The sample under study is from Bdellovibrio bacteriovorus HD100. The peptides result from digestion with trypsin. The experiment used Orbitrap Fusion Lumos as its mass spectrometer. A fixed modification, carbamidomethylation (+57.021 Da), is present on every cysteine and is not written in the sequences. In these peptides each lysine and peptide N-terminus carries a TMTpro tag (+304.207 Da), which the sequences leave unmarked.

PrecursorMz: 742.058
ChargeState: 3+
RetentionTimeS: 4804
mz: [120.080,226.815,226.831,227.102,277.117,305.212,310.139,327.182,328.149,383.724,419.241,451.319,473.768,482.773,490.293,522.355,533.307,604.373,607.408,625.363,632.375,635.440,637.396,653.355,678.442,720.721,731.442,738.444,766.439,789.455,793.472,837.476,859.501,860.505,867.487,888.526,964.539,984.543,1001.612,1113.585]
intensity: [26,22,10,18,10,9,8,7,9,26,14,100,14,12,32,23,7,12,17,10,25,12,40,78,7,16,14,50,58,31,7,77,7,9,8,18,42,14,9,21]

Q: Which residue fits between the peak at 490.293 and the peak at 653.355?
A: The match is tyrosine (Y): gap 163.062, residue mass 163.063.

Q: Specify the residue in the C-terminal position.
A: Lysine (K)

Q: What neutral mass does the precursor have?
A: Neutral mass = 3 × (m/z − 1.00728) = 2223.152 Da.

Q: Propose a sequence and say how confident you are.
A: NAYIAFEM(ox)PETWK [99%]

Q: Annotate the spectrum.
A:
F immonium 120.080
int. PE 227.102
int. FE 277.117
intact tag 305.212
int. PET-H2O 310.139
int. PET 328.149
y1 451.319
y5-H2O++ 473.768
y5++ 482.773
b2 490.293
a3 625.363
y2 637.396
b3 653.355
precursor-CH4SO+++ 720.721
y3 738.444
b4 766.439
b5 837.476
y4 867.487
y5 964.539
b6 984.543
b7 1113.585

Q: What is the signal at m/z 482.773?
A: The peak at m/z 482.773 is the ion y5++, which here means the last 5 residues (PETWK), charge 2+.